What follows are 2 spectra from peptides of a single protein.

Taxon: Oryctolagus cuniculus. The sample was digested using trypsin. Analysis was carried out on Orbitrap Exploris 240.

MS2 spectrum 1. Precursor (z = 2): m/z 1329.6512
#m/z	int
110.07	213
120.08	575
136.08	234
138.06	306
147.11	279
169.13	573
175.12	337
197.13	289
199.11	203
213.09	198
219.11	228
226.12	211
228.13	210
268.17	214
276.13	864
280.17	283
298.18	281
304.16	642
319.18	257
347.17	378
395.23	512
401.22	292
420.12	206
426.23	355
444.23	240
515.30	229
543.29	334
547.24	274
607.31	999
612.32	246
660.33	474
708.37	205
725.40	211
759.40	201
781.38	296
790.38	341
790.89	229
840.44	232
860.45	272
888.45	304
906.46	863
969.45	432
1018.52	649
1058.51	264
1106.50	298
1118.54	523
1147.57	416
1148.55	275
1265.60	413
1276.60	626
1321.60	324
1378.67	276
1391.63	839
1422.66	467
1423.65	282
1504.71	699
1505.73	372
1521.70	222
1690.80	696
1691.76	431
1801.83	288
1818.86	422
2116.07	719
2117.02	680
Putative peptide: AFGAPVPTVQWLDEEGTTVLQDER - very strong
Fragment assignments: 120.08 -> Imm-F, 175.12 -> y1, 219.11 -> b2, 226.12 -> GAP internal, 268.17 -> APV internal, 276.13 -> b3, 280.17 -> VPT-H2O internal, 298.18 -> VPT internal, 304.16 -> y2, 319.18 -> a4, 347.17 -> b4, 395.23 -> PVPT internal, 426.23 -> PTVQ internal, 444.23 -> b5, 515.30 -> a6, 543.29 -> b6, 547.24 -> y4, 612.32 -> PTVQW internal, 660.33 -> y5, 725.40 -> PTVQWL internal, 759.40 -> y6, 860.45 -> y7, 1018.52 -> y9, 1058.51 -> y18++, 1147.57 -> y10, 1276.60 -> y11, 1391.63 -> y12, 1504.71 -> y13, 1690.80 -> y14, 1801.83 -> y15-NH3, 1818.86 -> y15

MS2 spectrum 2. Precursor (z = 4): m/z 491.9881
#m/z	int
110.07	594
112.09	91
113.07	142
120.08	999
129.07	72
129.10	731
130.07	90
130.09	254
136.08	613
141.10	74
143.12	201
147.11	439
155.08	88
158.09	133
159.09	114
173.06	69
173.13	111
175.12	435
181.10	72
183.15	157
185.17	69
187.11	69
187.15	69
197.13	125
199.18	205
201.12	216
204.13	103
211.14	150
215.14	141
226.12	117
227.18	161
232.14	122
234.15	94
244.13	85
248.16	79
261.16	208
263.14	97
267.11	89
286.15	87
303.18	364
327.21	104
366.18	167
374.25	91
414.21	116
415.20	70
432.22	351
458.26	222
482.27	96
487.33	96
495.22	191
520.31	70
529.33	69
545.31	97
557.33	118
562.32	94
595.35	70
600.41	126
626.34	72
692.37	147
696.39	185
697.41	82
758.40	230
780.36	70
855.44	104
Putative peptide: DLHELGDSDKYFLEAGR - very strong
Fragment assignments: 110.07 -> Imm-H, 112.09 -> Imm-R-NH3, 120.08 -> Imm-F, 129.07 -> AG internal, 136.08 -> Imm-Y, 158.09 -> y1-NH3, 173.06 -> GD internal, 175.12 -> y1, 201.12 -> a2, 232.14 -> y2, 244.13 -> DK internal, 267.11 -> HE internal, 303.18 -> y3, 366.18 -> b3, 414.21 -> y4-H2O, 432.22 -> y4, 495.22 -> b4, 545.31 -> y5, 692.37 -> y6, 780.36 -> b7, 855.44 -> y7

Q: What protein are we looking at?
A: Neural cell adhesion molecule L1 (L1CAM, G1TR57).

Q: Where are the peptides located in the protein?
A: AFGAPVPTVQWLDEEGTTVLQDER (450-473), DLHELGDSDKYFLEAGR (559-575).

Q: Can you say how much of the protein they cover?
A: 41 out of 1256 residues (3%).